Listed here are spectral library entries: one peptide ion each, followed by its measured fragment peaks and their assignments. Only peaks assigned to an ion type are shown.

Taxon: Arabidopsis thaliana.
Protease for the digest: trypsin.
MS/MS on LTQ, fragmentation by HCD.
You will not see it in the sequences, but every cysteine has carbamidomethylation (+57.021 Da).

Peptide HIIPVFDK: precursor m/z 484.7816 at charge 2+
110.071; 79 [Imm-H],
120.081; 100 [Imm-F],
129.102; 61 [y1-H2O],
130.086; 31 [y1-NH3],
147.112; 61 [y1],
223.155; 55 [a2],
244.126; 9 [y2-H2O],
251.149; 39 [b2],
262.139; 16 [y2],
346.222; 26 [b3-H2O],
364.234; 24 [b3],
409.206; 17 [y3],
459.224; 9 [int. PVFD],
560.355; 9 [b5],
605.329; 26 [y5],
718.411; 24 [y6]
Probability: 99%

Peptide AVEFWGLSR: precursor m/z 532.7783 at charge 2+
102.055; 10 [Imm-E],
120.081; 100 [Imm-F],
143.118; 71 [a2],
159.091; 27 [Imm-W],
171.112; 41 [b2],
173.128; 15 [int. LS-CO],
175.119; 28 [y1],
201.123; 12 [int. LS],
229.118; 8 [int. VE],
262.150; 7 [y2],
300.155; 12 [b3],
375.232; 7 [y3],
432.256; 28 [y4],
618.336; 43 [y5],
765.401; 25 [y6],
894.444; 29 [y7]
Probability: 99%

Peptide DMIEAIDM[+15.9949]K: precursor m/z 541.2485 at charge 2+
102.055; 25 [Imm-E],
129.102; 41 [y1-H2O],
130.086; 17 [y1-NH3],
147.112; 37 [y1],
219.079; 100 [a2],
230.150; 11 [y2-CH4SO],
247.074; 76 [b2],
294.147; 37 [y2],
360.157; 12 [b3],
409.173; 21 [y3],
593.296; 29 [y5],
658.340; 29 [y6-CH4SO],
722.336; 29 [y6],
771.425; 17 [y7-CH4SO],
835.423; 14 [y7]
Probability: 99%

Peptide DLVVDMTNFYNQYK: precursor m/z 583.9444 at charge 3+
101.071; 10 [Imm-Q],
104.053; 14 [Imm-M],
120.081; 85 [Imm-F],
129.102; 18 [y1-H2O],
130.086; 10 [y1-NH3],
136.076; 38 [Imm-Y],
147.112; 18 [y1],
201.123; 100 [a2],
229.118; 60 [b2],
310.174; 13 [y2],
314.172; 13 [int. VVD],
328.186; 22 [b3],
552.276; 20 [y4],
715.339; 21 [y5],
862.408; 9 [y6]
Probability: 99%